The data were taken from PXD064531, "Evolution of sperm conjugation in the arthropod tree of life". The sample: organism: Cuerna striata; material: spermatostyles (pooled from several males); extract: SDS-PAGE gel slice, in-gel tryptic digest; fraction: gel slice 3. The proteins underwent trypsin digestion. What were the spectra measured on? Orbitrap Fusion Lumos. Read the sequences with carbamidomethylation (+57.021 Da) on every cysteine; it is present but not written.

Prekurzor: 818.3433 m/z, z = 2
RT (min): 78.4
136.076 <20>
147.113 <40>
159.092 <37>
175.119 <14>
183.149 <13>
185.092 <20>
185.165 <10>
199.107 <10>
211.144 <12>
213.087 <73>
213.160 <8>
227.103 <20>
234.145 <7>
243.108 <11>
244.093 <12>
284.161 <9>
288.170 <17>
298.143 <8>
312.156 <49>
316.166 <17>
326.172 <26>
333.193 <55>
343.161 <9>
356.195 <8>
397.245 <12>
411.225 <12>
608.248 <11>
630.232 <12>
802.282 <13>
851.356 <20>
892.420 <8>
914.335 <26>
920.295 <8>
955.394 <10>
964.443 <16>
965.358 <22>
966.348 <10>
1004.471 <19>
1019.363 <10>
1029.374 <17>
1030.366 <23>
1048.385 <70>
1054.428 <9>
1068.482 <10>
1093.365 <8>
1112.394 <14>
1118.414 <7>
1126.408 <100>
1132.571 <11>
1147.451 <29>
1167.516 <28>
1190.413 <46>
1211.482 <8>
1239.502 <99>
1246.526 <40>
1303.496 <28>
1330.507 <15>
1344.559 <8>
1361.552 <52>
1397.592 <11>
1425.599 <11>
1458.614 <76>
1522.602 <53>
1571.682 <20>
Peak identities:
- 147.113: y_1
- 333.193: y_2
- 608.248: y_4
- 802.282: y_6
- 965.358: y_7
- 1112.394: y_8
- 1522.602: y_12
- 211.144: b_2
- 326.172: b_3
- 1303.496: b_11
- 316.166: y_2-NH3
- 1048.385: y_8-CH4SO
- 1147.451: y_9-CH4SO
- 1246.526: y_10-CH4SO
- 1361.552: y_11-CH4SO
- 964.443: b_9-CH4SO
- 1239.502: b_11-CH4SO
- 183.149: a_2
- 312.156: internal PDV
- 411.225: internal PDVV
- 136.076: Y immonium
- 159.092: W immonium
Peptide: IPDVVM(ox)YGDCDWK with a sodium ion in place of a proton (+21.982 Da); the site is not settled (90%)
Neutral mass: 1634.672 Da